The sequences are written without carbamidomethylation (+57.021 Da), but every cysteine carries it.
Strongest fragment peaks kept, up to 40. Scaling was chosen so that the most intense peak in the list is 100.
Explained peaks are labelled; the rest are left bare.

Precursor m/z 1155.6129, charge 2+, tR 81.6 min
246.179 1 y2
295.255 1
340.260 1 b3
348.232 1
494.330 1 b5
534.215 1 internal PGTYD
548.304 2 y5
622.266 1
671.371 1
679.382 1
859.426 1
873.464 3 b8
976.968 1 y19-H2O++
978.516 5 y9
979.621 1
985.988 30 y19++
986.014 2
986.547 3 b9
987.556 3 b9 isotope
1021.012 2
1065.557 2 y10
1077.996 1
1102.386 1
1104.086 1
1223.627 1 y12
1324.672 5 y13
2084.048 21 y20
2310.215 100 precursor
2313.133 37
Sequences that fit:
1. LLLPGTYDITASSPGYLSNTVK, 90%
Molecular formula: C105H168N24O34; Theoretical neutral mass: 2309.2155 Da; Precursor mass error: -1.8 ppm; Backbone bonds with an ion: 10 of 21; Neutral mass: 2309.211 Da; Residues the ladder does not order: P4-G5, T6-D8, A11-S12, P14-L17, S18-T20, V21-K22

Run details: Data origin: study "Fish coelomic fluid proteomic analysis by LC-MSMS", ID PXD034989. Peptides were produced with trypsin as the protease. Source instrument: timsTOF Pro.